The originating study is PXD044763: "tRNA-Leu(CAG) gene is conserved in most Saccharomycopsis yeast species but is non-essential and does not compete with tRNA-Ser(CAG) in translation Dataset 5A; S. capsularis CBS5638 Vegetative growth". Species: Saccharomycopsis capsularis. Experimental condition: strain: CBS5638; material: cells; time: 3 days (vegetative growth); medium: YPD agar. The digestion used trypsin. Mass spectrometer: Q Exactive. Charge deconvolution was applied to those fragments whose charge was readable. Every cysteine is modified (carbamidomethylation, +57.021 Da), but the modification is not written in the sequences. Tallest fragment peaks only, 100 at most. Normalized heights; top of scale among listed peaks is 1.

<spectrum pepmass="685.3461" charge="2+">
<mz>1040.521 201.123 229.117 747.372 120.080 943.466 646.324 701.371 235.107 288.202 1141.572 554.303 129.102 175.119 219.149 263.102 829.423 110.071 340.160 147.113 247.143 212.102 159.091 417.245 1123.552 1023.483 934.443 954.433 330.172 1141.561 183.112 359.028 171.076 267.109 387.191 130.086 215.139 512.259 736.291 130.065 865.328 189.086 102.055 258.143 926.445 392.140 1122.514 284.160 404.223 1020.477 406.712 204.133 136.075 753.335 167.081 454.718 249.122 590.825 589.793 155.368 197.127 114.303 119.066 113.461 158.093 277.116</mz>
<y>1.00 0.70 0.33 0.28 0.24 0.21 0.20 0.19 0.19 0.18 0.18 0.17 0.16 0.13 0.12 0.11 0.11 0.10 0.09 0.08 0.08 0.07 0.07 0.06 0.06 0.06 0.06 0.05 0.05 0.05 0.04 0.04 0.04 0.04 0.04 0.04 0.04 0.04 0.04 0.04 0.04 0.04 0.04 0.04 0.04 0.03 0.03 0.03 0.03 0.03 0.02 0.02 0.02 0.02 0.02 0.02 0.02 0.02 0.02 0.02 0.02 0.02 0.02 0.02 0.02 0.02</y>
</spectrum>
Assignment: DITPNQFHELR
ID confidence: 99%
Molecular formula: C60H92N18O19
Calculated monoisotopic mass: 1368.6786 Da
From protein: Lysine--tRNA ligase (DASC09_045030, A0AAV5QQV0)
Location: 64-74
Order not fixed by the main ion series: D1-I2
Fragment annotation: 102.055: imm. E | 110.071: imm. H | 120.080: imm. F | 158.093: y1-NH3 | 175.119: y1 | 197.127: internal-IT-H2O | 201.123: a2 | 212.102: internal-PN | 215.139: internal-IT | 229.117: b2 | 267.109: internal-HE | 288.202: y2 | 340.160: internal-PNQ | 406.712: y6-NH3++ | 417.245: y3 | 512.259: y8-NH3++ | 554.303: y4 | 701.371: y5 | 829.423: y6 | 926.445: y7-NH3 | 943.466: y7 | 1023.483: y8-NH3 | 1040.521: y8 | 1123.552: y9-H2O | 1141.572: y9